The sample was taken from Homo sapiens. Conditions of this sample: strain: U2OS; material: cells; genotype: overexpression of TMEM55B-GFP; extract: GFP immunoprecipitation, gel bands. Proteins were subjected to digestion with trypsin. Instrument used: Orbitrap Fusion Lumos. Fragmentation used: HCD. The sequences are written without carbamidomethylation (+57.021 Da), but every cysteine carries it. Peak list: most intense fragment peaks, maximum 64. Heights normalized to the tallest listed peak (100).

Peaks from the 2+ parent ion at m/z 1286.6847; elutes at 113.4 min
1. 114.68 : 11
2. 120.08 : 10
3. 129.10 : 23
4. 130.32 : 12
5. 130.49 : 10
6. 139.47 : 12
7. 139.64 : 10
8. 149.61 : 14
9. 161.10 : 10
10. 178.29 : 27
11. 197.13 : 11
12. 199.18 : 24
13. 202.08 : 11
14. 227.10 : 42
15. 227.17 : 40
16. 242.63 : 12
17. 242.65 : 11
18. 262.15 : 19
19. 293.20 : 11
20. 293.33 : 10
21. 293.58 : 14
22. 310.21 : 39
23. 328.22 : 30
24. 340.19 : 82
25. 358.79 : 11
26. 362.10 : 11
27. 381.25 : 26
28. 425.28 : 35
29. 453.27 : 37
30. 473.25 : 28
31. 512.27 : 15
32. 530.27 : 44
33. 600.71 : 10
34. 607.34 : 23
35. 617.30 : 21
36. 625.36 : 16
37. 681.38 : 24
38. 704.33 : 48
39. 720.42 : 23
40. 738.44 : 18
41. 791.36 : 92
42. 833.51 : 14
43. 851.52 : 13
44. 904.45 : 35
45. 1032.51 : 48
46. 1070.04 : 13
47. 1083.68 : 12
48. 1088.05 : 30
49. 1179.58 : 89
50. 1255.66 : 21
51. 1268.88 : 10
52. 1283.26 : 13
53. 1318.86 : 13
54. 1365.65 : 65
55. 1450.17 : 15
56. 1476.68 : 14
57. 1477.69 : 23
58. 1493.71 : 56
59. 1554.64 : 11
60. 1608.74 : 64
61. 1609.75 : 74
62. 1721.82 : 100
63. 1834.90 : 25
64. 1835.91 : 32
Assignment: LLTAPELILDQWFQLSSSGPNSR - good
Precursor error: +8.4 ppm; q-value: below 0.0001; From protein: Extended synaptotagmin-1 (ESYT1, Q9BSJ8); Residues: 564-586; Organism: Homo sapiens
Interpreted peaks: 120.08 = immonium F | 199.18 = a2 | 202.08 = int NS | 227.10 = int PE | 227.17 = b2 | 262.15 = y2 | 310.21 = b3-H2O | 328.22 = b3 | 340.19 = int PEL | 381.25 = b4-H2O | 453.27 = int PELI | 473.25 = y4 | 530.27 = y5 | 607.34 = b6-H2O | 617.30 = y6 | 625.36 = b6 | 681.38 = int PELILD | 704.33 = y7 | 720.42 = b7-H2O | 738.44 = b7 | 791.36 = y8 | 833.51 = b8-H2O | 851.52 = b8 | 904.45 = y9 | 1032.51 = y10 | 1179.58 = y11 | 1365.65 = y12 | 1476.68 = y13-NH3 | 1477.69 = y13-NH3 13C | 1493.71 = y13 | 1608.74 = y14 | 1609.75 = y14 13C | 1721.82 = y15 | 1834.90 = y16 | 1835.91 = y16 13C